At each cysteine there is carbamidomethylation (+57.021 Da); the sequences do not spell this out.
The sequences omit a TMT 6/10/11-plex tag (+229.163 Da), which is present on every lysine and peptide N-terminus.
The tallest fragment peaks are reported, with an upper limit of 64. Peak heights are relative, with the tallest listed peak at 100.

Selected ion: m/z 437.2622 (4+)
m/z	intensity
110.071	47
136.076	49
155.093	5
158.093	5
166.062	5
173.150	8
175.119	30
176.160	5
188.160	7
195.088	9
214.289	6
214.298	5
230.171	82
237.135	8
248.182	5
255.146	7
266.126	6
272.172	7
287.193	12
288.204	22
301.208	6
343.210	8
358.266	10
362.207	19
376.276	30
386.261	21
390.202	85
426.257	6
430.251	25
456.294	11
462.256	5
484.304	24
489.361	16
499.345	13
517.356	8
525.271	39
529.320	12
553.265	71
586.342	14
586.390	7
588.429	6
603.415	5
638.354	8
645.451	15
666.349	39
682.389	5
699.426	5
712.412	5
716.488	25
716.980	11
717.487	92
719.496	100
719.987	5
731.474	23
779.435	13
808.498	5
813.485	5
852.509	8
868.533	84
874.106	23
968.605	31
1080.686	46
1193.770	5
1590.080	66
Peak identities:
* 175.119 = y1 +R
* 603.415 = y3 +AK
* 731.474 = y4 +Q
* 868.533 = y5 +H
* 484.304 = y6^2+ +V
* 1080.686 = y7 +L
* 1193.770 = y8 +L
* 390.202 = b1 +C
* 553.265 = b2 +Y
* 666.349 = b3 +L
* 779.435 = b4 +L
* 158.093 = y1-17
* 586.390 = y3-17
* 426.257 = y5-17^2+
* 362.207 = a1
* 525.271 = a2
* 638.354 = a3
* 237.135 = VH internal
* 266.126 = HQ internal
* 110.071 = immonium H
* 136.076 = immonium Y
* 230.171 = tag ion
Interpretation: CYLLVHQAKR - 99%
Modified residues: only the fixed ones; Formula: C73[13C]8H134N20[15N]2O18S; Bonds covered: 8 of 9; Protein's organism: Homo sapiens; Neutral mass: 1745.020 Da; Order not fixed by the main ion series: A8-K9

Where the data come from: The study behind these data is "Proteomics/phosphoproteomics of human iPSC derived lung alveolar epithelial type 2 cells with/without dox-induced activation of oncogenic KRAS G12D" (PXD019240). The sample analysed here came from Homo sapiens. Sample details: strain: iPSC line with NKX2-1 GFP and SFTPC tdTomato reporters; material: iPSC-derived alveolar epithelial type 2 cells; genotype: doxycycline-inducible KRAS G12D in AAVS1; extract: whole proteome; tmt mix: doxycycline vs vehicle. The peptides result from digestion with trypsin. The measurements were made on Q Exactive HF-X. Fragment m/z values are singly charged equivalents where a charge could be assigned, and as recorded otherwise.